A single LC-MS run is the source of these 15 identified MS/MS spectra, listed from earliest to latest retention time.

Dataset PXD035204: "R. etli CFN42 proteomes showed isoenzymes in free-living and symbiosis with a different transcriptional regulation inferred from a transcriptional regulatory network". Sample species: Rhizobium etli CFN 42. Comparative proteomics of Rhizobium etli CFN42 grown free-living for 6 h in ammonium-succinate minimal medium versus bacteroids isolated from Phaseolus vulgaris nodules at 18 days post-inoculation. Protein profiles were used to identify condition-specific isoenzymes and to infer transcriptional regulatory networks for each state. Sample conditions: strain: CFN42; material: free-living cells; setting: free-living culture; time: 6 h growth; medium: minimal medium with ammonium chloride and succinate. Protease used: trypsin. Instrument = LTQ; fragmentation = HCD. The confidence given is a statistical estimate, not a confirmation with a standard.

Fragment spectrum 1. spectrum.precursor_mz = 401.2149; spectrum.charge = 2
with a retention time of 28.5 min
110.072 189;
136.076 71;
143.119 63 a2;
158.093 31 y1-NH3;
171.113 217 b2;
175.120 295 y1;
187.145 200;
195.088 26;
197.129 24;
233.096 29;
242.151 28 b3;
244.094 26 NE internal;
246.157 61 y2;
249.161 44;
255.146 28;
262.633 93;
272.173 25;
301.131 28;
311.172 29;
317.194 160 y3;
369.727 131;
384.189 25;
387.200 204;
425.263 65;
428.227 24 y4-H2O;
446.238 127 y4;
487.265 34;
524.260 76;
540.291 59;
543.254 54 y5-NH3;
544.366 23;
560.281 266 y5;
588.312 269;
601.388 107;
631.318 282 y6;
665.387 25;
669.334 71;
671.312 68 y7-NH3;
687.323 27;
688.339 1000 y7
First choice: LGANEAAR, probability 99%

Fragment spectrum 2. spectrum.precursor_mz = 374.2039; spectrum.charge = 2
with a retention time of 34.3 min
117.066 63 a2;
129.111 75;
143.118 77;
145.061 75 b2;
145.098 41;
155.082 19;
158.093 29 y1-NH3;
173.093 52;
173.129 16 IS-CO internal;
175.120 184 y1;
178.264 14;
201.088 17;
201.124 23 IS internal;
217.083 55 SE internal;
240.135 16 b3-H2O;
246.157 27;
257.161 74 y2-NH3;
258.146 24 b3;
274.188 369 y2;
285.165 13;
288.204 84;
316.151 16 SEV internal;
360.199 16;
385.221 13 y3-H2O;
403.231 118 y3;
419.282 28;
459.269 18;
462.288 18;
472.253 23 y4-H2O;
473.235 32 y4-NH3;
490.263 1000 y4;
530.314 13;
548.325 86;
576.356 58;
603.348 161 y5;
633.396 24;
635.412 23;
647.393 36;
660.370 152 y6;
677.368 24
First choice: SGISEVR, probability 99%

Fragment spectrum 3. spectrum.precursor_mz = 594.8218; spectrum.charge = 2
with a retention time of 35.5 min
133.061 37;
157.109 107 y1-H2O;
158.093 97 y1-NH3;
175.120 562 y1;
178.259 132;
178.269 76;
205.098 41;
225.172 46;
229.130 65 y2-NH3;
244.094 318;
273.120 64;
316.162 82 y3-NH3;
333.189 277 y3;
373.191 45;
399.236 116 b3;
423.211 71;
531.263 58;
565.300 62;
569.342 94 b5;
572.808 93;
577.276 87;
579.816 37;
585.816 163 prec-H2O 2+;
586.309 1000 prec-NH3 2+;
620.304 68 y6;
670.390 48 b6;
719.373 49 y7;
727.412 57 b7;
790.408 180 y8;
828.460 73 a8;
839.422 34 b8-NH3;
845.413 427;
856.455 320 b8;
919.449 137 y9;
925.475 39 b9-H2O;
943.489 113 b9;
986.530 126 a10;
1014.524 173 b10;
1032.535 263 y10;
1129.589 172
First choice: RLEAVTGESAR, probability 99%

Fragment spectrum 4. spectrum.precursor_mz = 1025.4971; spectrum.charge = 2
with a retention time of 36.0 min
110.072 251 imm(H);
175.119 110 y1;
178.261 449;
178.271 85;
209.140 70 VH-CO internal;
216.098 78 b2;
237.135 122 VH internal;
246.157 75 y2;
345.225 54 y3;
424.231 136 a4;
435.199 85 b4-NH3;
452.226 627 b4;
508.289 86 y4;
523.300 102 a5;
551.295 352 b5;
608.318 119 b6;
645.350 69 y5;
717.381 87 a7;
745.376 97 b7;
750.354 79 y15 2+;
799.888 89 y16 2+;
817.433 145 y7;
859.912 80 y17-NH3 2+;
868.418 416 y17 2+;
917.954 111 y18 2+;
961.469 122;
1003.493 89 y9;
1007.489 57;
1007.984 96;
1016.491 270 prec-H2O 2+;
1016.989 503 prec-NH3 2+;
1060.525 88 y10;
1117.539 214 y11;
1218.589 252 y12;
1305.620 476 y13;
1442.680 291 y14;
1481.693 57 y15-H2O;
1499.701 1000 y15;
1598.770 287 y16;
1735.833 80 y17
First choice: NTVHVGHSTGGGEATHYVAR, probability 99%

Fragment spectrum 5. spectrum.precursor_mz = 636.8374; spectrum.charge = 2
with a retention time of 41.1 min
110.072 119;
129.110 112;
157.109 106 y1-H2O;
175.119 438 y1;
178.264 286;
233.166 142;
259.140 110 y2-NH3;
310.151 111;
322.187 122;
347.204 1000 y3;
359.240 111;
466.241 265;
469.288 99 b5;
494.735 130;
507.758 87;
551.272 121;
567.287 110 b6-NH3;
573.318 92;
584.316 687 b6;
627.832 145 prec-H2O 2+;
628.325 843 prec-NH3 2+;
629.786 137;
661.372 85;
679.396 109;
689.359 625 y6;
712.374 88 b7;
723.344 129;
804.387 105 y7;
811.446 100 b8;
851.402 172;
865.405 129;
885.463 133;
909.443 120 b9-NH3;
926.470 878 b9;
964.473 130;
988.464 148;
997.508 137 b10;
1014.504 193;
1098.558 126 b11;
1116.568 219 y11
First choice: RGGVVDQVDATR, probability 99%

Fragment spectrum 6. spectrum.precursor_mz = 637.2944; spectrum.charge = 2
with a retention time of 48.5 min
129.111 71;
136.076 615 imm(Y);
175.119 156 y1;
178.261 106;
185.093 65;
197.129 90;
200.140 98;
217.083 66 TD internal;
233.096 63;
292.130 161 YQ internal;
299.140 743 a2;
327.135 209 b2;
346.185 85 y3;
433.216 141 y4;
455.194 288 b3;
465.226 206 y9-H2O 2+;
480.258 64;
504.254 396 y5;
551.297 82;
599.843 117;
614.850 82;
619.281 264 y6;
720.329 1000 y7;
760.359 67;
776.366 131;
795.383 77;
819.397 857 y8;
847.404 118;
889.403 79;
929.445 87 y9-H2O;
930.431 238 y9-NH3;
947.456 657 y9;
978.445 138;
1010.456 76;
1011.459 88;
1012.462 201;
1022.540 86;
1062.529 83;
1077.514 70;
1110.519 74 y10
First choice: YYQVTDASGNR, probability 99%

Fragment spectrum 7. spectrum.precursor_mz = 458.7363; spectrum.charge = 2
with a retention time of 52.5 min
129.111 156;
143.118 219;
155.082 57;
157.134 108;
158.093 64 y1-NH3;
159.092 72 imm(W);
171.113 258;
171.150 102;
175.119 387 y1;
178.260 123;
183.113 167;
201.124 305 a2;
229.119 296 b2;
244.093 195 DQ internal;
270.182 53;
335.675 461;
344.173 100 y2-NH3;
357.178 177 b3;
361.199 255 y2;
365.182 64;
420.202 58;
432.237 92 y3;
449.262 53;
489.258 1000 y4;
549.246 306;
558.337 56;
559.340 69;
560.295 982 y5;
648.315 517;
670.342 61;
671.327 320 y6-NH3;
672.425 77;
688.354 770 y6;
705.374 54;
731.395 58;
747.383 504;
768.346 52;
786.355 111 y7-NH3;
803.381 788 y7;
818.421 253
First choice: LDQAGAWR, probability 99%

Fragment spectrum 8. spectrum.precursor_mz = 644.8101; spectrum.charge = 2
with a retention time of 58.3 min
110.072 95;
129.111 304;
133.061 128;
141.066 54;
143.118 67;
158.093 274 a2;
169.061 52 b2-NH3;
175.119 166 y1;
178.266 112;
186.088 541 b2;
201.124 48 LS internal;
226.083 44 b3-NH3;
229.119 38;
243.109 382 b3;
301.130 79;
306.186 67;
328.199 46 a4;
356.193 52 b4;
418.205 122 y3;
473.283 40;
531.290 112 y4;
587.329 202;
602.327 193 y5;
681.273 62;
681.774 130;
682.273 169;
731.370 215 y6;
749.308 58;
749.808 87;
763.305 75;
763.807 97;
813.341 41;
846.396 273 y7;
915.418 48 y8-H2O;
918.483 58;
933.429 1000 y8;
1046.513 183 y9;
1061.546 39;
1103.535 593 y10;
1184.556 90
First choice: NAGLSDEAINER, probability 99%

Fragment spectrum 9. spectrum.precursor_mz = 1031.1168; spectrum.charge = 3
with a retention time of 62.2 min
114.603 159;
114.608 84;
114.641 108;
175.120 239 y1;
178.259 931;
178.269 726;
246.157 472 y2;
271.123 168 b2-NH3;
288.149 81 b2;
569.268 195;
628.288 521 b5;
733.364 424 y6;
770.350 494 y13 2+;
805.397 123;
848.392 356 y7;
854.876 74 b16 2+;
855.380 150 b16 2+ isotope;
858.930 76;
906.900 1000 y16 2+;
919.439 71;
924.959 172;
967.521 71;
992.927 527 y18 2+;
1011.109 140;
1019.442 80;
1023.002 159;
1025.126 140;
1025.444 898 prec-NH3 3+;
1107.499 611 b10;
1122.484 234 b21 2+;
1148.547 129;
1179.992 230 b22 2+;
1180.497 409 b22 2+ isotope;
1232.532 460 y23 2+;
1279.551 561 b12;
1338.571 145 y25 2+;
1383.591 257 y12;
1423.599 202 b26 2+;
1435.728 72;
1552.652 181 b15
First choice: MRQPDLHGGDGDTGDRPHGEDDAWTEAR, probability 90%

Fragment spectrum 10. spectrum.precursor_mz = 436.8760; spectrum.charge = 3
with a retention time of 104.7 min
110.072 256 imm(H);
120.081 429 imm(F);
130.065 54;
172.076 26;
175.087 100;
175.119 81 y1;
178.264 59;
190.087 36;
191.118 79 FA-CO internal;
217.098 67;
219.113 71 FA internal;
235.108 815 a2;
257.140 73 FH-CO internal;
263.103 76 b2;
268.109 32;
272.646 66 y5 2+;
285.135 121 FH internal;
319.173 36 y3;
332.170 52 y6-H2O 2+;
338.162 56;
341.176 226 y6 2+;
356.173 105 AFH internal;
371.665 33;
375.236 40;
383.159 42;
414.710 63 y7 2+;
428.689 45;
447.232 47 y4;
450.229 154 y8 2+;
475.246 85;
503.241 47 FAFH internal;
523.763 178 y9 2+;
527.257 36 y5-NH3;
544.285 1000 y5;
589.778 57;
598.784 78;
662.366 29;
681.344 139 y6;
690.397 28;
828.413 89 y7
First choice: DFFAFHPQGSR, probability 99%

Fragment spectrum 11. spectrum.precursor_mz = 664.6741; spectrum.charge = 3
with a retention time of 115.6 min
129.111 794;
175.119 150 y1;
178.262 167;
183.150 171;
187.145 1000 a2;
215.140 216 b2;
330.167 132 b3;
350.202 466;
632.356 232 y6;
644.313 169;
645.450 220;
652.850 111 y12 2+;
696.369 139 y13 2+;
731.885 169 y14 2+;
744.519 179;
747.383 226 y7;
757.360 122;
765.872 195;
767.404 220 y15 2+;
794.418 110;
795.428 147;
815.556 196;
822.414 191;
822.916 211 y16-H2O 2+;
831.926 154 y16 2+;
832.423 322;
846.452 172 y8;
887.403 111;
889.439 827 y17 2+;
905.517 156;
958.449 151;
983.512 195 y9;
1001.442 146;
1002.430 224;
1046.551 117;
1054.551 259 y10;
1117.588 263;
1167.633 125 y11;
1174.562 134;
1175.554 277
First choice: TLDEAASHLAHVDGVMLGR, probability 99%

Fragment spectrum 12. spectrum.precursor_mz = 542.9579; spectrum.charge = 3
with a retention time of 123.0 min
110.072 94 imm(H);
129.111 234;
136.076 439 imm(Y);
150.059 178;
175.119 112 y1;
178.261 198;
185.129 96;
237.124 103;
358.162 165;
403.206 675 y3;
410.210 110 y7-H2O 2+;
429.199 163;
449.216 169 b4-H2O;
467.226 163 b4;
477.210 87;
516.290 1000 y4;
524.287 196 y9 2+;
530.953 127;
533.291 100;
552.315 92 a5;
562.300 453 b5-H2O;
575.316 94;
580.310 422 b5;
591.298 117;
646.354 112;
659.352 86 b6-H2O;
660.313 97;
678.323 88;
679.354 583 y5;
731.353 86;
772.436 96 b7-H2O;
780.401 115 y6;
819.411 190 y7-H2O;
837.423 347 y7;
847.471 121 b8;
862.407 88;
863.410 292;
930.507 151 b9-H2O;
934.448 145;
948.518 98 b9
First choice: ESLHLPLGTYLNNR, probability 99%

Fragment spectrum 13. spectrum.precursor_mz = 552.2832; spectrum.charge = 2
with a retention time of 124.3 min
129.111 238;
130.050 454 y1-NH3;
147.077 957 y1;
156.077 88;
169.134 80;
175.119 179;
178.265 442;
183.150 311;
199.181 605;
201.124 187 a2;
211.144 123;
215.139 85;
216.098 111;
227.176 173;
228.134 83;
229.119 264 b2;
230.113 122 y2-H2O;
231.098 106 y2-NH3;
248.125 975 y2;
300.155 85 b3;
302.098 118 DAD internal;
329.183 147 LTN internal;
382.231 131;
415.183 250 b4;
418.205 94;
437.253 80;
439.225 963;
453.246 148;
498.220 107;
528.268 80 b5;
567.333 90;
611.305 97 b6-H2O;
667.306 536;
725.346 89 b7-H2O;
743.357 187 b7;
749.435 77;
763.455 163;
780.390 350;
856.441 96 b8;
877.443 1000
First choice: LDADLTNITQ, probability 99%

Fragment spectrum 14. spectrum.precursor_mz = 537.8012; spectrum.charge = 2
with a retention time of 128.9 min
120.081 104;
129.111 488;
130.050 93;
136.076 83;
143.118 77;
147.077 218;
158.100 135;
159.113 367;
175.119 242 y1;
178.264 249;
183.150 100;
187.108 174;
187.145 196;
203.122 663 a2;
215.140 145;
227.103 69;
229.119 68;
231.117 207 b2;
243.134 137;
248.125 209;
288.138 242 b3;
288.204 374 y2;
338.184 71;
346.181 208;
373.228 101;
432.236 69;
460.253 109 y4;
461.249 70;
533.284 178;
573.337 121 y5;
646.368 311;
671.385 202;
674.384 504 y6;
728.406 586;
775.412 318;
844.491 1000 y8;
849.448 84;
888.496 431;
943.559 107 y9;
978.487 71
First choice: MVGITLGDLR, probability 99%

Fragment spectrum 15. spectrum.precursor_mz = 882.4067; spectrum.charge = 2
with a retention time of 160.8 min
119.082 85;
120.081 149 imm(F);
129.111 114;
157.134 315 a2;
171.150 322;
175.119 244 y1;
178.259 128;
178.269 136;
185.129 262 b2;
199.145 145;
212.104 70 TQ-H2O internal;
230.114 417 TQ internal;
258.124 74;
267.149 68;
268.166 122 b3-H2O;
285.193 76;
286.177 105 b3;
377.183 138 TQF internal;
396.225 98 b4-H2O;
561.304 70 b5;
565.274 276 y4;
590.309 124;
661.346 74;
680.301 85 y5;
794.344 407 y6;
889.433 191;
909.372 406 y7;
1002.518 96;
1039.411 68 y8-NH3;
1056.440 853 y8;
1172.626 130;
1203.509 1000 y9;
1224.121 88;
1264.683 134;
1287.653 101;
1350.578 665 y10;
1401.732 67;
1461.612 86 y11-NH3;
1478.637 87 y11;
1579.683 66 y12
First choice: ALTQFFFDNDNFER, probability 99%